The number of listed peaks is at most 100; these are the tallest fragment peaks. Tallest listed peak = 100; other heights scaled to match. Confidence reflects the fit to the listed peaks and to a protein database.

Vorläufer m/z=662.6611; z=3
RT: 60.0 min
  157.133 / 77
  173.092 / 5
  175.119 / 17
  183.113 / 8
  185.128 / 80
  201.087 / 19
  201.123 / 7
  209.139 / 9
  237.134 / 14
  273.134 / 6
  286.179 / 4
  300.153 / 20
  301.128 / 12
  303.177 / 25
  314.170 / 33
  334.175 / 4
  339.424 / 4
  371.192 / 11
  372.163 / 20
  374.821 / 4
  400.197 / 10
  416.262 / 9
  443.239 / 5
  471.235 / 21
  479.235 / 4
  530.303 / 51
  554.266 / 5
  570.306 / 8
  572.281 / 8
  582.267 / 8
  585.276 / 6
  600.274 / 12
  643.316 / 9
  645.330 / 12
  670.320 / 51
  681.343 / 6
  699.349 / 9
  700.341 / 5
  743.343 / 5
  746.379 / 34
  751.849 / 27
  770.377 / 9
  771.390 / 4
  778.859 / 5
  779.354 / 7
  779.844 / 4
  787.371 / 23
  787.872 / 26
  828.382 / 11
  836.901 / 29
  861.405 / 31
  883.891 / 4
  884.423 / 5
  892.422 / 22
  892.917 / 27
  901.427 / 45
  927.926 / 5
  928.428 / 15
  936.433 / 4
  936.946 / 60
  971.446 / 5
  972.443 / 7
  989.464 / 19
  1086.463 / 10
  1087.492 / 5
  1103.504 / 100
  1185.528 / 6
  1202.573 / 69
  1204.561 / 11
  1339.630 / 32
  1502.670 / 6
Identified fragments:
175.119: y1
303.177: y3
416.262: y4
530.303: y5
645.330: y6
746.379: y7
861.405: y8
989.464: y9
1103.504: y10
1202.573: y11
1339.630: y12
670.320: y12(2+)
751.849: y13(2+)
787.371: y14(2+)
836.901: y15(2+)
901.427: y16(2+)
936.946: y17(2+)
185.128: b2
314.170: b3
971.446: y9-H2O
972.443: y9-NH3
743.343: y13-NH3(2+)
778.859: y14-NH3(2+)
828.382: y15-NH3(2+)
892.422: y16-H2O(2+)
892.917: y16-NH3(2+)
928.428: y17-NH3(2+)
157.133: a2
286.179: a3
173.092: AE-CO internal
201.087: AE internal
209.139: HV-CO internal
237.134: HV internal
273.134: YH-CO internal
300.153: AEV internal
301.128: YH internal
334.175: VAY internal
371.192: AEVA internal
372.163: AYH internal
400.197: YHV internal
471.235: VAYH internal
479.235: HVNQ internal
779.354: y14-NH3(2+)+i
787.872: y14(2+)+i
Suggested sequence: IAEVAYHVNQDTDNIGAR (0.99)
Mods: none
Theoretical neutral mass: 1984.9603 Da
Precursor error: +0.6 ppm
Matched intensity: 86%
Bonds covered: 16 of 17
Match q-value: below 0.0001
Protein: ATP-dependent protease ATPase subunit HslU (hslU, A0ABM5LW89)
Residues whose order the peaks leave open: G16-A17

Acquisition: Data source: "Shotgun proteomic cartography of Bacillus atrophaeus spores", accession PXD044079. Organism: Bacillus atrophaeus ATCC 9372. Experimental condition: strain: ATCC 9372; material: spores; extract: SDS-PAGE single band, trypsin digest. The proteins were cleaved with trypsin. Recorded on Q Exactive HF.